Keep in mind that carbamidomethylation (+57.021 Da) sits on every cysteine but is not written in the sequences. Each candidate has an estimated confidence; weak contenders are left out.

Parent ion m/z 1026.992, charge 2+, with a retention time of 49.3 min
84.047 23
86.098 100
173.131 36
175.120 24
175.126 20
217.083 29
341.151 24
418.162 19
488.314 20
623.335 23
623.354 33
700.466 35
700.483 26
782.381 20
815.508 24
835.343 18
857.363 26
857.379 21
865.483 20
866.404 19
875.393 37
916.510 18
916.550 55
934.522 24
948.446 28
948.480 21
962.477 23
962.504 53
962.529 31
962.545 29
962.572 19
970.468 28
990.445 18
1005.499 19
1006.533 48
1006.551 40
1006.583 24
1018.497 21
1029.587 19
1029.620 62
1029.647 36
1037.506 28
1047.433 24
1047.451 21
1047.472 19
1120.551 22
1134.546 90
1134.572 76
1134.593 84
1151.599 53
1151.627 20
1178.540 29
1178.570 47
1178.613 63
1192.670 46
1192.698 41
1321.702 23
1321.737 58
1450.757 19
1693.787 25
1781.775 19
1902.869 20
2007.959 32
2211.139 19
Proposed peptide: TDNSQGEEYLTDVLSILR
Certainty: 90%
Competing matches: none
PTMs: none | Chemical formula: C87H141N23O34 | Theoretical neutral mass: 2052.0011 Da | Explained intensity: 24% | Bond coverage: 11 of 17 | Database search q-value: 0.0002 | Protein: Bifunctional protein GlmU (glmU, A0ABM9H5W8)
Labelled peaks:
- 86.098: L/I immonium
- 1029.620: y9
- 1321.737: y11
- 916.550: y8
- 1192.698: y10
- 700.466: y6
- 217.083: b2
- 815.508: y7
- 175.120: y1
- 1018.497: parent-NH3++
- 488.314: y4
- 418.162: b4
- 1450.757: y12

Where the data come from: The sample comes from Streptomyces globisporus. Sample details: material: mycelium; setting: rhizosphere isolate of wild medicinal plants; medium: ISP-4 broth; time: 3 days growth; extract: intracellular proteins, tryptic digest. The digesting enzyme was trypsin. Which instrument? TripleTOF 5600.